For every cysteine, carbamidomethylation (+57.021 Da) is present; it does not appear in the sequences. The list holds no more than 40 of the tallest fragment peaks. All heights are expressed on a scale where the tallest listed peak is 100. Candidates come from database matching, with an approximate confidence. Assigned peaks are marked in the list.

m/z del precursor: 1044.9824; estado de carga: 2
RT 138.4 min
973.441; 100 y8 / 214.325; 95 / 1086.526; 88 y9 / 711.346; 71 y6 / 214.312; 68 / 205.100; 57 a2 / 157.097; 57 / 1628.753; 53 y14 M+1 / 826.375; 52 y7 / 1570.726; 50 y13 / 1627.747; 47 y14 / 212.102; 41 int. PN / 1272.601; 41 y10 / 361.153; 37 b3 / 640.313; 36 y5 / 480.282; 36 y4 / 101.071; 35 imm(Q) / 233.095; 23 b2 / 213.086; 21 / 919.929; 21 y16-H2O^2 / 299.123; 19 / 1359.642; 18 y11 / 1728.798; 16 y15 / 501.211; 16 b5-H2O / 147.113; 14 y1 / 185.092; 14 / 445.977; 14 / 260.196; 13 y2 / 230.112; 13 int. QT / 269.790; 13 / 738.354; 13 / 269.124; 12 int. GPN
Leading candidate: TMQTGPNSWLFDACGYIK (99%)
Mods: only the fixed ones; Bond coverage: 14 of 17; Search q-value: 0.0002; Protein match: Quinone-reactive Ni/Fe-hydrogenase large chain (NAMH_0575, B9L8N3); Neutral mass: 2087.950 Da; Order not shown by the fragments: T1-M2, P6-N7, G15-Y16

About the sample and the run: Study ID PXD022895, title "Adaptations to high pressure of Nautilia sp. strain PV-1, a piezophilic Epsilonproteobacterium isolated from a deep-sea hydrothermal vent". The sample was prepared from Nautilia sp. PV-1. Conditions of this sample: strain: PV-1; material: cells; genome: NZ_CP026530. Digestion: trypsin. Mass spectrometer used: Q Exactive HF.